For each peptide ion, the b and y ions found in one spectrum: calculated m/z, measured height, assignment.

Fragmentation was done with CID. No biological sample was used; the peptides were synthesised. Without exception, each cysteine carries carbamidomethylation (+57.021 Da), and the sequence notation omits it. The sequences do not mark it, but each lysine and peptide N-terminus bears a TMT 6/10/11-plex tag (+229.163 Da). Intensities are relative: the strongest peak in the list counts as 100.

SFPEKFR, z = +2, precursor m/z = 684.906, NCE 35
317.202 45 b1
322.187 4 y2
453.274 13 y5++
464.271 53 b2
524.316 14 b5++
526.808 20 y6++
561.323 5 b3
597.850 35 b6++
679.445 30 y3
690.366 23 b4
808.488 4 y4
905.541 100 y5
1047.624 9 b5
1052.609 34 y6
1194.692 33 b6

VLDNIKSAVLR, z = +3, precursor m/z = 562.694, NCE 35
175.119 14 y1
229.658 2 y4++
288.203 3 y2
329.239 20 b1
387.271 2 y3
442.323 13 b2
451.803 7 y6++
458.309 3 y4
508.345 7 y7++
545.341 11 y5
565.366 23 y8++
571.371 17 b6++
614.887 14 b7++
622.880 13 y9++
650.405 74 b8++
671.393 15 b4
679.422 53 y10++
699.940 100 b9++
756.482 59 b10++
784.477 4 b5
902.598 3 y6
1244.752 1 y9
1357.836 1 y10

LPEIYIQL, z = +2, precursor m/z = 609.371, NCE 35
260.160 29 y2
343.254 5 b1
373.245 12 y3
536.308 10 y4
569.350 5 b3
682.434 34 b4
845.497 98 b5
875.487 2 y7
958.581 100 b6
1086.640 2 b7